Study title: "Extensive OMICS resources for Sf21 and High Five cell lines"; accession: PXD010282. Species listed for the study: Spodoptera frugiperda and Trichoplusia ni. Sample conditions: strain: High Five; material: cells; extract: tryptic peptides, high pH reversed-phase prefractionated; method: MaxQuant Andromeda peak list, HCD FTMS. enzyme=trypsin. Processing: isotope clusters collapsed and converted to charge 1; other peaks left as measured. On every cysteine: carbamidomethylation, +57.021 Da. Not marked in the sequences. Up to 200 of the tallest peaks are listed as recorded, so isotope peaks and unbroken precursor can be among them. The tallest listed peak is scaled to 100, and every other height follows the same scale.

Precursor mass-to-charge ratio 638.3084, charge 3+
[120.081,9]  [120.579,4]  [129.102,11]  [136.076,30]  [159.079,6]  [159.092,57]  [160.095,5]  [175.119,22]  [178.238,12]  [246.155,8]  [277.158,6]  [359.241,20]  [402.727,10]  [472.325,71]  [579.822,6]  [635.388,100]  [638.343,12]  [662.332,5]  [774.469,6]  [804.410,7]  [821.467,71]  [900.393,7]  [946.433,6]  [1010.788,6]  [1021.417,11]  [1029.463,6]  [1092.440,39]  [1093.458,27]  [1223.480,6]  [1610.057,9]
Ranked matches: {"KVEEM[Oxidation]TDDGAWYLIAR": 0.90}
Modified residues: oxidation on M5
Theoretical neutral mass: 1911.9037 Da
Intensity explained: 69%
Bonds covered: 7 of 15
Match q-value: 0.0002
Source protein: N-alpha-acetyltransferase 40 (LOC113498728, A0A7E5W2C7)
Protein positions: 101-116
Measured neutral mass: 1911.903 Da
Residues whose order the peaks leave open: K1-G9
Labelled peaks: 136.076 is imm Y | 159.092 is imm W | 160.095 is imm W+i | 175.119 is y1 | 246.155 is y2 | 359.241 is y3 | 402.727 is y6-17^2 | 472.325 is y4 | 635.388 is y5 | 821.467 is y6 | 900.393 is b8-64 | 1021.417 is b9